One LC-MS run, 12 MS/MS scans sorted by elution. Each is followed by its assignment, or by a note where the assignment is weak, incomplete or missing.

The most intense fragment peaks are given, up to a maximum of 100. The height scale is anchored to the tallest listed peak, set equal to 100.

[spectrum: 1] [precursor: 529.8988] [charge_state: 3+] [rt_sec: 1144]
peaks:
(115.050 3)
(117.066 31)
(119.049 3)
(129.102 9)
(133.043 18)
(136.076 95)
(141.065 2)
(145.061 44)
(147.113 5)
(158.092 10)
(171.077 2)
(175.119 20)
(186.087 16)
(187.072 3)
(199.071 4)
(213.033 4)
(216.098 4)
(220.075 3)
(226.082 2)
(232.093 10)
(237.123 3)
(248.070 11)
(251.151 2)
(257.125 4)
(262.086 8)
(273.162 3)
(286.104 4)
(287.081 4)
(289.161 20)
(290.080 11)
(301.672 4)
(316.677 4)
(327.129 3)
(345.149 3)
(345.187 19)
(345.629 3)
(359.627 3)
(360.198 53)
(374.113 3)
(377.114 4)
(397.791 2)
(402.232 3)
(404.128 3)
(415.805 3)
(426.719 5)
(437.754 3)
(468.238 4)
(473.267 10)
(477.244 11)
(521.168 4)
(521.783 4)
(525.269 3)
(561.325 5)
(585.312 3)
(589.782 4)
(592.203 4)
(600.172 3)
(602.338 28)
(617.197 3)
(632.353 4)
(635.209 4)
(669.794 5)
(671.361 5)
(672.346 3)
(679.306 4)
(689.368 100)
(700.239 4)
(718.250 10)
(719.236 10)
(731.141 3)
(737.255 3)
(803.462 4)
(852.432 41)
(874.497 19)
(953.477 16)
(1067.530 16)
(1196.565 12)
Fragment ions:
| m/z | ion |
|---|---|
| 117.066 | a2 |
| 133.043 | immonium C(cam) |
| 136.076 | immonium Y |
| 145.061 | b2 |
| 158.092 | y1-NH3 |
| 175.119 | y1 |
| 186.087 | internal AN |
| 216.098 | internal NT |
| 220.075 | internal SC[+57.0215]-CO |
| 232.093 | b3 |
| 248.070 | internal SC[+57.0215] |
| 262.086 | internal C[+57.0215]E-CO |
| 289.161 | y2 |
| 290.080 | internal C[+57.0215]E |
| 301.672 | y4²⁺ |
| 345.187 | y5²⁺ |
| 360.198 | y3 |
| 374.113 | b4-H2O |
| 377.114 | internal SC[+57.0215]E |
| 426.719 | y6²⁺ |
| 468.238 | y7-H2O²⁺ |
| 477.244 | y7²⁺ |
| 521.168 | b5 |
| 585.312 | y4-NH3 |
| 589.782 | y9-H2O²⁺ |
| 602.338 | y4 |
| 617.197 | b6-H2O |
| 635.209 | b6 |
| 669.794 | y10-H2O²⁺ |
| 671.361 | y5-H2O |
| 672.346 | y5-NH3 |
| 689.368 | y5 |
| 718.250 | b7-H2O |
| 719.236 | b7-NH3 |
| 852.432 | y6 |
| 953.477 | y7 |
| 1067.530 | y8 |
| 1196.565 | y9 |
Best hit: SGSC[+57.0215]ENTYSK[+114.0429]ANR, 0.99
Modified residues: carbamidomethylation on C4 and a diglycine remnant of ubiquitin on K10
Error: +0.1 ppm
Explained intensity: 81%
Organism: Mus musculus
Specificity: one end was not made by the enzyme
Order not fixed by the main ion series: S1-G2

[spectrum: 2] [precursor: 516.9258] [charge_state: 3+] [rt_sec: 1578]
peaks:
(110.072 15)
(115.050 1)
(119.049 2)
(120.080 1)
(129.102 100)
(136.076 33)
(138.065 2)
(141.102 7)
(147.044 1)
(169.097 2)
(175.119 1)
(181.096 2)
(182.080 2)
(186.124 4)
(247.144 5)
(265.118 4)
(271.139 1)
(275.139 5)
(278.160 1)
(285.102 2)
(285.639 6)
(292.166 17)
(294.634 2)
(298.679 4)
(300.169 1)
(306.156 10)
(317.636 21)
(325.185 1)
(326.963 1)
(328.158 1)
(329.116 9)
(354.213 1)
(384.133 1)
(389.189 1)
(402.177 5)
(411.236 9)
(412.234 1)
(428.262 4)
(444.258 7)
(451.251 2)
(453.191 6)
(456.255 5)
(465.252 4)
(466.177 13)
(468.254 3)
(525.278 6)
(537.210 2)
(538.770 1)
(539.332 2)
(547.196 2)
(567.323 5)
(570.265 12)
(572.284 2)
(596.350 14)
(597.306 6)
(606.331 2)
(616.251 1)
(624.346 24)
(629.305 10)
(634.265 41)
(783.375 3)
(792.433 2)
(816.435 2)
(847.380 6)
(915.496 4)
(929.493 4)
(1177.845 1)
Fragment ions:
| m/z | ion |
|---|---|
| 110.072 | immonium H |
| 136.076 | immonium Y |
| 182.080 | y1 |
| 265.118 | y2-CH4SO |
| 275.139 | b2-NH3 |
| 285.639 | y5-CH4SO²⁺ |
| 292.166 | b2 |
| 306.156 | internal PAH |
| 317.636 | y5²⁺ |
| 325.185 | internal GVPA |
| 329.116 | y2 |
| 402.177 | y3-CH4SO |
| 411.236 | internal PAK[+114.0429] |
| 453.191 | internal PAHM[+15.9949] |
| 456.255 | internal K[+114.0429]GGV |
| 466.177 | y3 |
| 468.254 | internal PAK[+114.0429]G |
| 525.278 | internal PAK[+114.0429]GG |
| 537.210 | y4 |
| 539.332 | internal KPAK[+114.0429] |
| 570.265 | y5-CH4SO |
| 597.306 | y11-CH4SO²⁺ |
| 624.346 | internal PAK[+114.0429]GGV |
| 629.305 | y11²⁺ |
| 634.265 | y5 |
| 783.375 | y8-CH4SO |
| 816.435 | b7 |
| 847.380 | y8 |
| 915.496 | b8 |
Best hit: YKPAK[+114.0429]GGVPAHM[+15.9949]Y, 0.99
Modified residues: a diglycine remnant of ubiquitin on K5 and oxidation on M12
Error: +0.1 ppm
Explained intensity: 59%
Organism: Mus musculus
Specificity: one end was not made by the enzyme
Order not fixed by the main ion series: Y1-K2, P3-K5

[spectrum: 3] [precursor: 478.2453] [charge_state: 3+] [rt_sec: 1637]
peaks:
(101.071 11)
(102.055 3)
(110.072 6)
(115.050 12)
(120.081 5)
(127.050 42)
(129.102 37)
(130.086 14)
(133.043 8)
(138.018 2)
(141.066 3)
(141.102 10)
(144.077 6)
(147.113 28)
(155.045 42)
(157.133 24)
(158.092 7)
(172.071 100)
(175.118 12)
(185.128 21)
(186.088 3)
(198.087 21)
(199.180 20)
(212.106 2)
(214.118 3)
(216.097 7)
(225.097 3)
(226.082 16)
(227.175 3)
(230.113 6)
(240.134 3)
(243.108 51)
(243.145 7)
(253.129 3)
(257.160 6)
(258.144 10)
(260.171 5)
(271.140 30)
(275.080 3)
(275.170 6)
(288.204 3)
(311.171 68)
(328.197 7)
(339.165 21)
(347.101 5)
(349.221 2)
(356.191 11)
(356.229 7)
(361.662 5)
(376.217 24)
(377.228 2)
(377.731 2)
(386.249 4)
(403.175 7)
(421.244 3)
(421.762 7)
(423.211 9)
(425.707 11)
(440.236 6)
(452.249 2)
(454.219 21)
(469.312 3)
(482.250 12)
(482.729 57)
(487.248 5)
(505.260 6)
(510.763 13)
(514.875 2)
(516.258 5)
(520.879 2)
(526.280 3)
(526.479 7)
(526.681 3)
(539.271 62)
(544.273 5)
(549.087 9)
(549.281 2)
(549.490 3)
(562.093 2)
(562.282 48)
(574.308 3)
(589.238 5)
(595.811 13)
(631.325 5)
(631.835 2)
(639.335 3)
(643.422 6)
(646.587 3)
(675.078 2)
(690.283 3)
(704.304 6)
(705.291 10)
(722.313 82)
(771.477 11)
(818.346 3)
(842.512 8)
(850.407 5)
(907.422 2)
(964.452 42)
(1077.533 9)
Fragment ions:
| m/z | ion |
|---|---|
| 101.071 | immonium Q |
| 102.055 | immonium E |
| 129.102 | y1-H2O |
| 130.086 | y1-NH3 |
| 133.043 | immonium C(cam) |
| 144.077 | a2 |
| 147.113 | y1 |
| 155.045 | b2-NH3 |
| 157.133 | internal AL-CO |
| 158.092 | internal NA-CO |
| 172.071 | b2 |
| 185.128 | internal AL |
| 186.088 | internal NA |
| 199.180 | internal LI-CO |
| 225.097 | b3-H2O |
| 226.082 | b3-NH3 |
| 227.175 | internal LI |
| 230.113 | internal TQ |
| 243.108 | b3 |
| 257.160 | y2-H2O |
| 258.144 | y2-NH3 |
| 275.170 | y2 |
| 328.197 | a4 |
| 339.165 | b4-NH3 |
| 347.101 | internal C[+57.0215]GE |
| 356.191 | b4 |
| 356.229 | internal IK[+114.0429] |
| 361.662 | y6²⁺ |
| 376.217 | y3 |
| 403.175 | internal K[+114.0429]C[+57.0215] |
| 452.249 | b5-NH3 |
| 469.312 | internal LIK[+114.0429] |
| 482.729 | y7²⁺ |
| 487.248 | y4-H2O |
| 505.260 | y4 |
| 516.258 | internal IK[+114.0429]C[+57.0215] |
| 539.271 | y8²⁺ |
| 544.273 | y5-H2O |
| 562.282 | y5 |
| 589.238 | internal K[+114.0429]C[+57.0215]GE |
| 595.811 | y9²⁺ |
| 631.325 | y10²⁺ |
| 704.304 | y6-H2O |
| 705.291 | y6-NH3 |
| 722.313 | y6 |
| 964.452 | y7 |
| 1077.533 | y8 |
Best hit: GNALIK[+114.0429]C[+57.0215]GETQK, 0.99
Modified residues: a diglycine remnant of ubiquitin on K6 and carbamidomethylation on C7
Error: +0.0 ppm
Explained intensity: 67%
Organism: Mus musculus
Specificity: one end was not made by the enzyme
Order not fixed by the main ion series: G1-N2

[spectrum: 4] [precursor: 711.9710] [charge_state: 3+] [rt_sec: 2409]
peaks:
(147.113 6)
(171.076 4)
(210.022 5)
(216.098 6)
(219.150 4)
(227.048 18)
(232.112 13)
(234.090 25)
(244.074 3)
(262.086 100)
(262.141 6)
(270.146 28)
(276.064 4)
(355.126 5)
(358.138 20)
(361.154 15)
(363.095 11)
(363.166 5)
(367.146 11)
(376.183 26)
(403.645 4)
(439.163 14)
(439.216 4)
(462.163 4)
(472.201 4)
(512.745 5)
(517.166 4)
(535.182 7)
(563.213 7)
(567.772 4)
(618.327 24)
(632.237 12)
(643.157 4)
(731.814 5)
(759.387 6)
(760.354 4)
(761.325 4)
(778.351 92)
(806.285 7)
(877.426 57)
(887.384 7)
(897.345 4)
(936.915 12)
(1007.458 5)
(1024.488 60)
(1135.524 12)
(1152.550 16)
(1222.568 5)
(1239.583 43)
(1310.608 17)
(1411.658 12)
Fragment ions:
| m/z | ion |
|---|---|
| 147.113 | y1 |
| 216.098 | internal SQ |
| 234.090 | a2 |
| 244.074 | b2-H2O |
| 262.086 | b2 |
| 262.141 | y2 |
| 276.064 | internal N[+0.9840]C[+57.0215] |
| 361.154 | b3 |
| 363.095 | internal SN[+0.9840]C[+57.0215] |
| 363.166 | internal SQF |
| 376.183 | y3 |
| 439.216 | y6²⁺ |
| 462.163 | internal C[+57.0215]VSN[+0.9840] |
| 512.745 | y7²⁺ |
| 563.213 | b5 |
| 567.772 | y8-H2O²⁺ |
| 618.327 | y4 |
| 761.325 | y5-NH3 |
| 778.351 | y5 |
| 806.285 | b7-H2O |
| 877.426 | y6 |
| 887.384 | y14²⁺ |
| 936.915 | y15²⁺ |
| 1007.458 | y7-NH3 |
| 1024.488 | y7 |
| 1135.524 | y8-NH3 |
| 1152.550 | y8 |
| 1222.568 | y9-NH3 |
| 1239.583 | y9 |
| 1310.608 | y10 |
| 1411.658 | y11 |
Best hit: TC[+57.0215]VSN[+0.9840]C[+57.0215]TASQFVC[+57.0215]K[+114.0429]NDK, 0.90
Modified residues: carbamidomethylation on C2, deamidation on N5, carbamidomethylation on C6, carbamidomethylation on C13 and a diglycine remnant of ubiquitin on K14
Error: -0.6 ppm
Explained intensity: 78%
Organism: Mus musculus
Order not fixed by the main ion series: T1-C2, S4-N5

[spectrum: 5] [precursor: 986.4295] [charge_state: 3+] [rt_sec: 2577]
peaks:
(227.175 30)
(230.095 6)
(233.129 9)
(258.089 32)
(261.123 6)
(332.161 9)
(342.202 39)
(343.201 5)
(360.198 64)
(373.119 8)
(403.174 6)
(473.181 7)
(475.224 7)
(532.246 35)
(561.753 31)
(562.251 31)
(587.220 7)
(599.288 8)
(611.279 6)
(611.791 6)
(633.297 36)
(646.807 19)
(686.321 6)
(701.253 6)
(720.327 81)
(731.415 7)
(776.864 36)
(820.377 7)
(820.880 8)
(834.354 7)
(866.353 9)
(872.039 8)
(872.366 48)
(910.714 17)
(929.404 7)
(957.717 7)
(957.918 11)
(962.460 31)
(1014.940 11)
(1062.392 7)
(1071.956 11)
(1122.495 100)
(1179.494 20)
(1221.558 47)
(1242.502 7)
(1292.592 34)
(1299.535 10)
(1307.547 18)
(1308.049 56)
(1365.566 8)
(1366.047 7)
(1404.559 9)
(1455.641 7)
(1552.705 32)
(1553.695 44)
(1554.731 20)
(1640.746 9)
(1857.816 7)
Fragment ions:
| m/z | ion |
|---|---|
| 227.175 | b2 |
| 230.095 | internal PC[+57.0215]-CO |
| 233.129 | internal PY-CO |
| 258.089 | internal PC[+57.0215] |
| 261.123 | internal PY |
| 332.161 | internal PYA |
| 342.202 | b3 |
| 360.198 | y3 |
| 373.119 | internal DPC[+57.0215] |
| 403.174 | internal C[+57.0215]K[+114.0429] |
| 473.181 | internal PC[+57.0215]SQ |
| 475.224 | y4 |
| 532.246 | y5 |
| 561.753 | y9²⁺ |
| 562.251 | y9²⁺ isotope |
| 599.288 | b5 |
| 611.279 | y10²⁺ |
| 633.297 | y6 |
| 646.807 | y11²⁺ |
| 686.321 | b6 |
| 720.327 | y7 |
| 776.864 | y13²⁺ |
| 820.377 | y14²⁺ |
| 820.880 | y14²⁺ isotope |
| 872.366 | y23³⁺ |
| 929.404 | b8 |
| 962.460 | y8 |
| 1071.956 | y19²⁺ |
| 1122.495 | y9 |
| 1179.494 | y21²⁺ |
| 1221.558 | y10 |
| 1292.592 | y11 |
| 1299.535 | b12-H2O |
| 1308.049 | y23²⁺ |
| 1365.566 | y24²⁺ |
| 1404.559 | b13 |
| 1455.641 | y12 |
| 1552.705 | y13 |
| 1553.695 | y13 isotope |
Best hit: LLDPC[+57.0215]SQN[+0.9840]NGGC[+57.0215]SPYAVC[+57.0215]K[+114.0429]STGDGQR picked at isotope +1, 0.40 / LLDPC[+57.0215]SQNN[+0.9840]GGC[+57.0215]SPYAVC[+57.0215]K[+114.0429]STGDGQR picked at isotope +1, 0.40 / LLDPC[+57.0215]SQ[+0.9840]NNGGC[+57.0215]SPYAVC[+57.0215]K[+114.0429]STGDGQR picked at isotope +1, 0.05 / none of these, 0.15
Organism: Mus musculus

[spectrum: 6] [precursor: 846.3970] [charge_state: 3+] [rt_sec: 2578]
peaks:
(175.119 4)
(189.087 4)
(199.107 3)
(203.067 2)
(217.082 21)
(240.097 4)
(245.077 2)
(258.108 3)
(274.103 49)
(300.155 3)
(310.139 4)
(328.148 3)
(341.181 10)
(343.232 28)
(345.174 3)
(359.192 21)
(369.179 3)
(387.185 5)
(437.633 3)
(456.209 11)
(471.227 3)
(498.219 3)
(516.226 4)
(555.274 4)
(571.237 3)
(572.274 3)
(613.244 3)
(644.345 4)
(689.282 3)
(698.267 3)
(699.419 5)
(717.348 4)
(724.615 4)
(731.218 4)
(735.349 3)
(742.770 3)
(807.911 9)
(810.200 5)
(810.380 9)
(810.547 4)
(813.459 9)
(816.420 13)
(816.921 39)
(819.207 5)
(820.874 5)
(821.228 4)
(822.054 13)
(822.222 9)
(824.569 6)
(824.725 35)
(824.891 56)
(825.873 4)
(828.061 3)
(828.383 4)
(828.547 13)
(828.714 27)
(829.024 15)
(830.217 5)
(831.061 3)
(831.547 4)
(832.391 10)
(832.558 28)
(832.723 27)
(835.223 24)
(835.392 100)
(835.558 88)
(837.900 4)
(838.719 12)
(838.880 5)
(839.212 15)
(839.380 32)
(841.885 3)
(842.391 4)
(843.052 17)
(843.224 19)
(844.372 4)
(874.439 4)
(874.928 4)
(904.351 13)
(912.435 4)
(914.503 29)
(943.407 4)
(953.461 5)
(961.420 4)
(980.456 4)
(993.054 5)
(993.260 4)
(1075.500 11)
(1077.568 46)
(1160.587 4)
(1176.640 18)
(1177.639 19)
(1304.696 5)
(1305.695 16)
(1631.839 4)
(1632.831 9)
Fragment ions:
| m/z | ion |
|---|---|
| 189.087 | a2 |
| 217.082 | b2 |
| 274.103 | b3 |
| 300.155 | internal GLE |
| 310.139 | internal PTE-H2O |
| 328.148 | internal PTE |
| 343.232 | y3 |
| 359.192 | a4 |
| 369.179 | b4-H2O |
| 387.185 | b4 |
| 471.227 | internal NNK[+114.0429] |
| 498.219 | b5-H2O |
| 516.226 | b5 |
| 613.244 | b6-H2O |
| 644.345 | y10-H2O²⁺ |
| 699.419 | y5 |
| 807.911 | y13-H2O²⁺ |
| 813.459 | y6 |
| 816.921 | y13²⁺ |
| 874.439 | y14²⁺ |
| 904.351 | b9 |
| 914.503 | y7 |
| 953.461 | y16²⁺ |
| 1075.500 | y18²⁺ |
| 1077.568 | y8 |
| 1176.640 | y9 |
| 1177.639 | y9 isotope |
| 1305.695 | y10 |
| 1632.831 | y13 |
Best hit: TDGLEDSADPTEQ[+0.9840]VYTNNK[+114.0429]PVK picked at isotope +1, 0.85 / TDGLEDSADPTEQVYTNNK[+114.0429]PVK picked at isotope +2, 0.05
Deamidation and a 13C precursor both add about 1 Da.
Modified residues: deamidation on Q13 and a diglycine remnant of ubiquitin on K19
Explained intensity: 34%
Organism: Mus musculus
Order not fixed by the main ion series: T1-D2, S7-A8, P10-E12, N18-K19, P20-K22

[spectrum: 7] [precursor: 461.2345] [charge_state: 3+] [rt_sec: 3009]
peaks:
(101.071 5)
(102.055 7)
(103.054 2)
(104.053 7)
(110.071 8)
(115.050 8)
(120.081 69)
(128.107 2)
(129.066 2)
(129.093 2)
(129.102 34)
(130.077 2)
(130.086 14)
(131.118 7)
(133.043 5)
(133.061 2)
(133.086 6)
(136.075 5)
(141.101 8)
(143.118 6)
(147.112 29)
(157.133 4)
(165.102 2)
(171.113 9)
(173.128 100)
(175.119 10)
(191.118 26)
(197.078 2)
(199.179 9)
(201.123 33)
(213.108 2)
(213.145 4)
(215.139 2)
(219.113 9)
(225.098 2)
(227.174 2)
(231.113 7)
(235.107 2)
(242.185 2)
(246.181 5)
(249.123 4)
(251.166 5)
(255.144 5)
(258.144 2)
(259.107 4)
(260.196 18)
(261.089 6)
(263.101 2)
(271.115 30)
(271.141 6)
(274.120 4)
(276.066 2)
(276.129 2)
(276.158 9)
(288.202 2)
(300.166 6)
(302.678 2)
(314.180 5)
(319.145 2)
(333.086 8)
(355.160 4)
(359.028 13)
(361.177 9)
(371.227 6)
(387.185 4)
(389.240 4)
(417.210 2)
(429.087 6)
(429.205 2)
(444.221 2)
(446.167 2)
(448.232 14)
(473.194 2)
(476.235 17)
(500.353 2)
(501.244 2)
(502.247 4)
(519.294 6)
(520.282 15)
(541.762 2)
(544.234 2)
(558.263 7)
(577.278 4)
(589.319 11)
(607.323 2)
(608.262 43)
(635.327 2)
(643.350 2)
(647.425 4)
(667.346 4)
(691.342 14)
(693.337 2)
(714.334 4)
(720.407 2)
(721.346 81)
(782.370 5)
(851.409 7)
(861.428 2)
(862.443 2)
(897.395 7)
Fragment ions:
| m/z | ion |
|---|---|
| 102.055 | immonium E |
| 104.053 | immonium M |
| 120.081 | immonium F |
| 129.102 | y1-H2O |
| 130.086 | y1-NH3 |
| 143.118 | a2 |
| 147.112 | y1 |
| 171.113 | b2 |
| 242.185 | y2-H2O |
| 260.196 | y2 |
| 300.166 | b5²⁺ |
| 371.227 | y3-H2O |
| 389.240 | y3 |
| 429.205 | internal AK[+114.0429]D |
| 473.194 | internal K[+114.0429]DD |
| 520.282 | y4 |
| 544.234 | internal AK[+114.0429]DD |
| 667.346 | y5 |
| 714.334 | b6 |
| 782.370 | y6 |
| 897.395 | y7 |
Best hit: LGAK[+114.0429]DDFMEIK picked at isotope +1, 0.99
Modified residues: a diglycine remnant of ubiquitin on K4
Explained intensity: 28%
Organism: Mus musculus
Order not fixed by the main ion series: L1-G2, A3-K4

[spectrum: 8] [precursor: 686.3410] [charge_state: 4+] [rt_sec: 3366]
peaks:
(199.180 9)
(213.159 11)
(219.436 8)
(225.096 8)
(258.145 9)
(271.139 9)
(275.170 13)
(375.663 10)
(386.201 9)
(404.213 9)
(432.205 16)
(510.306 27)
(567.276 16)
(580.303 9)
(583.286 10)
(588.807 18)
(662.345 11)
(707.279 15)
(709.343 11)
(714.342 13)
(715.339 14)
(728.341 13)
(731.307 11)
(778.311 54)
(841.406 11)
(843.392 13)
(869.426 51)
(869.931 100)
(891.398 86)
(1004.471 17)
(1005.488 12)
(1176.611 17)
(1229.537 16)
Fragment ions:
| m/z | ion |
|---|---|
| 258.145 | y2-NH3 |
| 275.170 | y2 |
| 386.201 | y3-H2O |
| 404.213 | y3 |
| 510.306 | internal PAVK[+114.0429] |
| 567.276 | y4 |
| 707.279 | b5 |
| 714.342 | y5 |
| 715.339 | y5 isotope |
| 778.311 | b6 |
| 843.392 | y6 |
| 869.426 | y13²⁺ |
| 869.931 | y13²⁺ isotope |
| 891.398 | b7 |
| 1004.471 | b8 |
| 1005.488 | b16-H2O²⁺ |
Best hit: YYDHQALLPAVK[+114.0429]QEQEFYEQK picked at isotope +1, 0.85 / none of these, 0.15
Modified residues: a diglycine remnant of ubiquitin on K12
Explained intensity: 70%
Organism: Mus musculus
Order not fixed by the main ion series: Y1-Q5, P9-Q15, Q20-K21

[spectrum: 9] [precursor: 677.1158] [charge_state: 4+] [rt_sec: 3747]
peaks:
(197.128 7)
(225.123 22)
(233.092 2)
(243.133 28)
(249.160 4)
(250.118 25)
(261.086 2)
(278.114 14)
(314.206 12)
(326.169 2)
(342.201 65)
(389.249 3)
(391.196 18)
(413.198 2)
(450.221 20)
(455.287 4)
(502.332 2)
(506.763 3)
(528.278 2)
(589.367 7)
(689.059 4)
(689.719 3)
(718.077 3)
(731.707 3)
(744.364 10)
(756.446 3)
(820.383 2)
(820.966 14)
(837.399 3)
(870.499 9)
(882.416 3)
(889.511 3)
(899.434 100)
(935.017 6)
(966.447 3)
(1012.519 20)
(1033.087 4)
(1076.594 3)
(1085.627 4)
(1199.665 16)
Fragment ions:
| m/z | ion |
|---|---|
| 197.128 | y4³⁺ |
| 250.118 | a2 |
| 261.086 | b2-NH3 |
| 278.114 | b2 |
| 326.169 | internal PVE |
| 389.249 | y2 |
| 391.196 | b3 |
| 413.198 | internal SPVE |
| 502.332 | y3 |
| 589.367 | y4 |
| 689.059 | y18³⁺ |
| 718.077 | y19³⁺ |
| 756.446 | y13²⁺ |
| 820.383 | b7-NH3 |
| 820.966 | y14²⁺ |
| 837.399 | b7 |
| 870.499 | y15²⁺ |
| 889.511 | y7 |
| 935.017 | y16²⁺ |
| 966.447 | b8 |
| 1033.087 | y18²⁺ |
| 1076.594 | y19²⁺ |
| 1199.665 | y10 |
Best hit: NYLYSPVEVEALKPNVNVSSLK[+114.0429]K, 0.98
Modified residues: a diglycine remnant of ubiquitin on K22
Error: -3.5 ppm
Explained intensity: 34%
Organism: Mus musculus
Specificity: one end was not made by the enzyme
Order not fixed by the main ion series: N1-Y2, P6-V7, A11-K13, P14-V16, N17-S19, K22-K23

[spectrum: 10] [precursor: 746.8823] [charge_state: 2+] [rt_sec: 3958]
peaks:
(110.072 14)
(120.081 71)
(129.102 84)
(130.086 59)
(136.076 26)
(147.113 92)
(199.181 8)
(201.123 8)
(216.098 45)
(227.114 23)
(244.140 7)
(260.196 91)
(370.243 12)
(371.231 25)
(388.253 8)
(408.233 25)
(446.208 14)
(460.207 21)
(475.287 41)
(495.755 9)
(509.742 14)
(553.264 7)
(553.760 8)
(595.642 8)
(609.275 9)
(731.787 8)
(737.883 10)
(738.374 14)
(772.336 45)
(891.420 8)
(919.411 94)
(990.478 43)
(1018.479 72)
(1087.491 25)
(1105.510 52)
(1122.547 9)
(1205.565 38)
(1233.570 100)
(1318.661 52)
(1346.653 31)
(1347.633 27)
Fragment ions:
| m/z | ion |
|---|---|
| 120.081 | immonium F |
| 129.102 | y1-H2O |
| 130.086 | y1-NH3 |
| 136.076 | immonium Y |
| 147.113 | y1 |
| 216.098 | internal SQ |
| 227.114 | b2-NH3 |
| 244.140 | b2 |
| 260.196 | y2 |
| 370.243 | y3-H2O |
| 371.231 | y3-NH3 |
| 388.253 | y3 |
| 460.207 | b6²⁺ |
| 475.287 | y4 |
| 509.742 | b7²⁺ |
| 553.264 | b8²⁺ |
| 553.760 | b8²⁺ isotope |
| 609.275 | b4 |
| 737.883 | prec-H2O²⁺ |
| 738.374 | prec-NH3²⁺ |
| 772.336 | b5 |
| 891.420 | a6 |
| 919.411 | b6 |
| 990.478 | a7 |
| 1018.479 | b7 |
| 1087.491 | b8-H2O |
| 1105.510 | b8 |
| 1205.565 | a9 |
| 1233.570 | b9 |
| 1318.661 | a10 |
| 1346.653 | b10 |
Best hit: SRFW[+31.9898]YFVSQLK, 0.85 / none of these, 0.15
Modified residues: dioxidation on W4
Error: -0.7 ppm
Explained intensity: 90%
Organism: Mus musculus
Order not fixed by the main ion series: S1-R2, F3-W4

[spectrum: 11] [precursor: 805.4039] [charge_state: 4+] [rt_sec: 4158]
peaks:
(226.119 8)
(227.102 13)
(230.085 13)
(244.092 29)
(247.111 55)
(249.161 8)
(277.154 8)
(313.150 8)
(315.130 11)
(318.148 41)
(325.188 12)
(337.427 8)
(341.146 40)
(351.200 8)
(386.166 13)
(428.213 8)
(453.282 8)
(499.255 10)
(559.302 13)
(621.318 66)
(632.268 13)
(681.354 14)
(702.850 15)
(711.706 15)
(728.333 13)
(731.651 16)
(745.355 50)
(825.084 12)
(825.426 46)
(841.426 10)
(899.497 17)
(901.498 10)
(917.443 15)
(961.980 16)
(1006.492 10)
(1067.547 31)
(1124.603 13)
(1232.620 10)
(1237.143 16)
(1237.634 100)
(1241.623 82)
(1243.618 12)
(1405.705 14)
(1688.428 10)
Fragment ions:
| m/z | ion |
|---|---|
| 227.102 | internal PE |
| 244.092 | internal EN |
| 247.111 | b2 |
| 249.161 | internal YL-CO |
| 277.154 | internal YL |
| 315.130 | internal AEN |
| 318.148 | b3 |
| 325.188 | b4-CH4SO |
| 341.146 | internal PEN |
| 351.200 | y3 |
| 386.166 | internal AAEN |
| 428.213 | internal AENI |
| 453.282 | internal PLK[+114.0429] |
| 559.302 | y5 |
| 621.318 | y11²⁺ |
| 632.268 | b6 |
| 681.354 | b7-CH4SO |
| 702.850 | y12²⁺ |
| 711.706 | y17³⁺ |
| 728.333 | b7-NH3 |
| 745.355 | b7 |
| 825.084 | y20³⁺ |
| 825.426 | y20³⁺ isotope |
| 917.443 | y8 |
| 961.980 | y15²⁺ |
| 1237.143 | y20²⁺ |
| 1237.634 | y20²⁺ isotope |
| 1241.623 | y11 |
Best hit: VM[+15.9949]AAENIPENPLK[+114.0429]YLYPNIDKDHAFGK picked at isotope +1, 0.75 / VM[+15.9949]AAENIPEN[+0.9840]PLK[+114.0429]YLYPNIDKDHAFGK, 0.15
Deamidation and a 13C precursor both add about 1 Da.
Organism: Mus musculus

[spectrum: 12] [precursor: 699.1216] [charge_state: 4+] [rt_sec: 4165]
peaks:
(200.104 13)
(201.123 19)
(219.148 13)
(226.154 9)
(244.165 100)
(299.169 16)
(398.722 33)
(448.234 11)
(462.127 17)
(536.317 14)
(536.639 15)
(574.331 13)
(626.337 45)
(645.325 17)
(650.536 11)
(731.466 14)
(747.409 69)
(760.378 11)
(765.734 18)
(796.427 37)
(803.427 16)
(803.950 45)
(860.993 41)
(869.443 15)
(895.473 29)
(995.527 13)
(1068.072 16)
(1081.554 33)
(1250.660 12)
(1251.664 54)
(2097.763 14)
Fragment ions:
| m/z | ion |
|---|---|
| 200.104 | internal AQ |
| 201.123 | internal SL |
| 226.154 | y2-H2O |
| 244.165 | y2 |
| 299.169 | b3 |
| 448.234 | y8²⁺ |
| 462.127 | internal C[+57.0215]GED |
| 626.337 | y12²⁺ |
| 645.325 | y6 |
| 747.409 | y13²⁺ |
| 803.950 | y14²⁺ |
| 895.473 | y8 |
| 1081.554 | y10 |
| 1251.664 | y12 |
Best hit: VAQSLC[+57.0215]GEDLIIK[+114.0429]GISVHISNAEPK picked at isotope +1, 0.90
Modified residues: carbamidomethylation on C6 and a diglycine remnant of ubiquitin on K13
Explained intensity: 61%
Organism: Mus musculus
Order not fixed by the main ion series: V1-Q3, S4-I11, G14-I15, S16-V17, H18-I19, S20-E23, P24-K25

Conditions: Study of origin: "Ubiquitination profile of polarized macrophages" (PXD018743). The sample originates from Mus musculus. Enzyme: trypsin. Instrument: Q Exactive; fragmentation: HCD.